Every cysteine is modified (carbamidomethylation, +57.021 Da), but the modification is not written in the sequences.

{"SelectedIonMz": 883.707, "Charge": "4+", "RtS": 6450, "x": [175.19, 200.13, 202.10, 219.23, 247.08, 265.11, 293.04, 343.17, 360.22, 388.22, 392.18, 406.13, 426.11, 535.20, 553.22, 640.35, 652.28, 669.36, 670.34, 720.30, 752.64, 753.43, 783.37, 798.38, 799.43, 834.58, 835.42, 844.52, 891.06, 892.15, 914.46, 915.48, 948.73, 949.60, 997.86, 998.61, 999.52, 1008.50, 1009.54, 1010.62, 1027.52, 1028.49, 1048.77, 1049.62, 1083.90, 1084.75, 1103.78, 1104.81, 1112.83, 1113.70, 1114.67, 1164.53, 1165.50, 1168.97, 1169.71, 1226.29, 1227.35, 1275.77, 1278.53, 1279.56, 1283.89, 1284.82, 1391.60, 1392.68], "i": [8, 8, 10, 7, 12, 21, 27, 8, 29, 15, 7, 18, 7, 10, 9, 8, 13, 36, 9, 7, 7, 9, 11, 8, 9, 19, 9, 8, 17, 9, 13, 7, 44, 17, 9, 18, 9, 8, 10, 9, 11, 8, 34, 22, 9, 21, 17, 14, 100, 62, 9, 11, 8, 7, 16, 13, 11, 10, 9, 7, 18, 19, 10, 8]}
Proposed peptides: {"EYIFVSNIDNLGATVDLYILNHLMNPPN[Deamidated]GKR": 0.95}
Chemical formula: C159H247N41O48S; Bonds covered: 23 of 30; Order not fixed by the main ion series: E1-Y2, S6-I8, Y18-I19, P26-N28, G29-K30
Marked peaks: 175.19 (y1), 265.11 (a2), 293.04 (b2), 343.17 (y3-NH3), 360.22 (y3), 388.22 (b3-H2O), 392.18 (y7++), 406.13 (b3), 535.20 (b4-H2O), 553.22 (b4), 652.28 (b5), 669.36 (y6), 670.34 (y6 isotope), 783.37 (y7), 834.58 (y14++), 891.06 (y15++), 914.46 (y8), 915.48 (y8 isotope), 948.73 (y16++), 997.86 (y17++), 1009.54 (y9-H2O), 1027.52 (y9), 1028.49 (y9 isotope), 1048.77 (y18++), 1083.90 (y19++), 1112.83 (y20++), 1164.53 (y10), 1165.50 (y10 isotope), 1168.97 (y21++), 1226.29 (y22++), 1278.53 (y11), 1279.56 (y11 isotope), 1283.89 (y23++), 1391.60 (y12), 1392.68 (y12 isotope)

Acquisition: The sample was obtained from Homo sapiens. The sample: material: skeletal muscle biopsy; clinical group: healthy (no neuromuscular disorder); extract: whole tissue protein lysate, tryptic digest. The enzyme used for digestion was trypsin. Run on Orbitrap Fusion Lumos, fragmented with HCD. The fragment scans are low resolution (about ±0.5 m/z).